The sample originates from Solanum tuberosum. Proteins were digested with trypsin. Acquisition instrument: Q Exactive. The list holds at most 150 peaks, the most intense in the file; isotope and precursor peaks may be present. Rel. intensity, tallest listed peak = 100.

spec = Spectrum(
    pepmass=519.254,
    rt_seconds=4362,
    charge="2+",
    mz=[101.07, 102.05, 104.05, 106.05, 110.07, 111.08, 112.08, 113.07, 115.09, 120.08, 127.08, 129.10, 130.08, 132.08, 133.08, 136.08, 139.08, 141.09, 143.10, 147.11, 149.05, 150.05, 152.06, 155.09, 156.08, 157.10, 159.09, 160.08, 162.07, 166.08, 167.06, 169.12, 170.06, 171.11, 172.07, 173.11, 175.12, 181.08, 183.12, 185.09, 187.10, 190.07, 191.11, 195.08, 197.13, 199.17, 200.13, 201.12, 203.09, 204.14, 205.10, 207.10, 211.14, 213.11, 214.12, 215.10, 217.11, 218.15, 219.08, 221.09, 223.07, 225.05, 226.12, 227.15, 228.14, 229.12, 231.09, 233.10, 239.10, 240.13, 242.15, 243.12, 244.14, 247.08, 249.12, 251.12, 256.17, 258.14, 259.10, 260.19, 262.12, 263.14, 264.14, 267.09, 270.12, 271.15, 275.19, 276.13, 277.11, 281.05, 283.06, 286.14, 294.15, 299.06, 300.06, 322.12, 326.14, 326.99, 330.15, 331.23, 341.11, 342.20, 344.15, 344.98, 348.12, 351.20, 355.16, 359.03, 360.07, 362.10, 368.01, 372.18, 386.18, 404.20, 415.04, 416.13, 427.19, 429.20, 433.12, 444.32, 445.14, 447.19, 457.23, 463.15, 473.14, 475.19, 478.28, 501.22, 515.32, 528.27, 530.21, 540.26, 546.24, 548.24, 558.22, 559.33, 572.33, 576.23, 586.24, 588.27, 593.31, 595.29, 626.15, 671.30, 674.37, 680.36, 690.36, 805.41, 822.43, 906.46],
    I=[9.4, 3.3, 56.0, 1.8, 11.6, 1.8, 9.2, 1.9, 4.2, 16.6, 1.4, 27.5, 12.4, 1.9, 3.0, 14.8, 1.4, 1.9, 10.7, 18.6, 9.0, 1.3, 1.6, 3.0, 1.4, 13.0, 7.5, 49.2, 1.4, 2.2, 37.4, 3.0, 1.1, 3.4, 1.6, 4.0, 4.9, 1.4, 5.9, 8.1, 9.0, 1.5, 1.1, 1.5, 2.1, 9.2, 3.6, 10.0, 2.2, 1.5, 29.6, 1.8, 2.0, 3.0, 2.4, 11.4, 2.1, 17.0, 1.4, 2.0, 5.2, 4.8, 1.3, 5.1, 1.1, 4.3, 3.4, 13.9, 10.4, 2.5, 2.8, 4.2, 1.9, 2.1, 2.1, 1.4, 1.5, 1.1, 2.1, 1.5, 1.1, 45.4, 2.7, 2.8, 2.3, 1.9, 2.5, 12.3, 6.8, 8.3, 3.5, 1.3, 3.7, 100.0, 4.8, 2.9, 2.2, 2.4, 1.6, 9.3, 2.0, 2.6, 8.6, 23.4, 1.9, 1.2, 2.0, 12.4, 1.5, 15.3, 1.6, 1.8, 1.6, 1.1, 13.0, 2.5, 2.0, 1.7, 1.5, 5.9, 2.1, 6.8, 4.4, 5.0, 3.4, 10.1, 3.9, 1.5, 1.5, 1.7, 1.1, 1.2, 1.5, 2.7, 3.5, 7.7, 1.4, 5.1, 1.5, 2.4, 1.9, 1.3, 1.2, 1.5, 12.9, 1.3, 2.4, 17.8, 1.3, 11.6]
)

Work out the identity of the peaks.
147.11 -> y1+, 218.15 -> y2+, 331.23 -> y3+, 444.32 -> y4+, 674.37 -> y6+, 805.41 -> y7+, 906.46 -> y8+, 205.10 -> a2+, 342.20 -> internal DLI, 348.12 -> internal TMD, 362.10 -> internal MDD, 457.23 -> internal DDLI, 463.15 -> internal TMDD, 475.19 -> internal MDDL, 104.05 -> imm(M)

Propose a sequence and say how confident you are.
MTMDDLIAK (confidence 0.99)